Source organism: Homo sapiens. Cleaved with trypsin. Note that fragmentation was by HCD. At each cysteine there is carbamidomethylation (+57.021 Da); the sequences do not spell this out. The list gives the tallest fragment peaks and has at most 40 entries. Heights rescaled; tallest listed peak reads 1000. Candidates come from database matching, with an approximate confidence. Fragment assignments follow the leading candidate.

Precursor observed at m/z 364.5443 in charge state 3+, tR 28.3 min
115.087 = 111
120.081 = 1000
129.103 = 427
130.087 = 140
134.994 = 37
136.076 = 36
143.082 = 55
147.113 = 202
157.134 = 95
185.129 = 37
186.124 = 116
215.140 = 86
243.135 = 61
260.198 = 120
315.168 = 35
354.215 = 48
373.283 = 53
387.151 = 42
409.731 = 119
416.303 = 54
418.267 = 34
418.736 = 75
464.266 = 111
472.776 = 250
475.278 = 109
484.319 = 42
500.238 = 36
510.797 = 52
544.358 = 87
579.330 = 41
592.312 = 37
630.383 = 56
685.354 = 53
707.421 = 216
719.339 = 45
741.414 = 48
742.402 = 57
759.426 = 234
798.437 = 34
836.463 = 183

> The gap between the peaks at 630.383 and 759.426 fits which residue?
The observed gap, 129.043, agrees with the residue mass of glutamate (E), 129.043.

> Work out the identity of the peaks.
120.081 imm(F); 129.103 y1-H2O+; 130.087 y1-NH3+; 147.113 y1+; 186.124 internal GK; 260.198 y2+; 315.168 internal GKE; 373.283 y3+; 387.151 internal EEQ; 464.266 y8-NH3++; 472.776 y8++; 484.319 y4-NH3+; 500.238 internal EEQI; 630.383 y5+; 719.339 b6+; 741.414 y6-H2O+; 742.402 y6-NH3+; 759.426 y6+

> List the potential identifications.
FGKEEQIIK
Est. probability: 0.99

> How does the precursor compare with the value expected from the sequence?
m/z calculated: 364.5414. Resulting error: +8.1 ppm.

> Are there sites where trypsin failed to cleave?
No cut occurred after K3, so the count is 1.